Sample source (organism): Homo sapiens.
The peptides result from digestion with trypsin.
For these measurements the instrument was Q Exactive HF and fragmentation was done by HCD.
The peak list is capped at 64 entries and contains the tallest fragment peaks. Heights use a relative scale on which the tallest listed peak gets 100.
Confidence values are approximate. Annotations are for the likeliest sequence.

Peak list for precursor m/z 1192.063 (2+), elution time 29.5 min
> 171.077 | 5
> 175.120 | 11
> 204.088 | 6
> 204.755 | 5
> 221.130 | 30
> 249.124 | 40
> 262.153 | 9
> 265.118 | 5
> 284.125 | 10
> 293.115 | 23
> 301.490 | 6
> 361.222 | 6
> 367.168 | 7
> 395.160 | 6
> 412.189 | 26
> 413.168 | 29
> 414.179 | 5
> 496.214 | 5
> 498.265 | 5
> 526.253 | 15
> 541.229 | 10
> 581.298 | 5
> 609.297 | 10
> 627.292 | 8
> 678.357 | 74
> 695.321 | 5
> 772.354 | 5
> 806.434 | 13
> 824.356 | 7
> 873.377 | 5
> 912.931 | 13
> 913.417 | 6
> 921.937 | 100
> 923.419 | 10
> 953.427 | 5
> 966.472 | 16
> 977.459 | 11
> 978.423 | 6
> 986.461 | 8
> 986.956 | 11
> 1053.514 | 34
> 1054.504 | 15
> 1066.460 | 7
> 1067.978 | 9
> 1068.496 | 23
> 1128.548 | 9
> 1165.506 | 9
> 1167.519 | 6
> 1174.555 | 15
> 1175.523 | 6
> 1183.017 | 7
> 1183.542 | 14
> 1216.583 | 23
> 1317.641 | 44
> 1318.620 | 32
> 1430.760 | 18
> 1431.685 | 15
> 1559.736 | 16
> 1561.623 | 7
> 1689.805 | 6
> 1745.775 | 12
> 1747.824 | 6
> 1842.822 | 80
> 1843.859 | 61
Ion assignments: y1 175.12 | y2 262.15 | y3 361.22 | y5 581.30 | y6 678.36 | y8 966.47 | y9 1053.51 | y10 1216.58 | y11 1317.64 | y13 1559.74 | y16^2 921.94 | y17^2 986.46 | y18^2 1067.98 | b2 249.12 | b3 412.19 | b4 541.23 | b7 824.36 | b9 1066.46 | b10 1167.52 | y16-H2O^2 912.93 | y16-NH3^2 913.42 | y17-H2O^2 977.46 | b16-NH3 1842.82 | a2 221.13 | parent-NH3^2 1183.54 | TY internal 265.12 | EPG internal 284.13 | YE internal 293.12 | EPGE internal 413.17 | PGEEI internal 526.25 | y17^2+i 986.96
Candidate: TFYEPGEEITYSC(+57.02)KPGYVSR
Chance of being right: 0.99
Alternative assignments: none
Formula: C107H155N25O35S
Matched intensity: 66%
Cleavages seen: 13 of 19
From protein: Beta-2-glycoprotein 1 (APOH, P02749)
Protein positions: 39-58
Protein's organism: Homo sapiens
Precursor neutral mass: 2382.111 Da
Residues whose order the peaks leave open: T1-F2, P5-E7, E8-I9, C13-K14, G16-Y17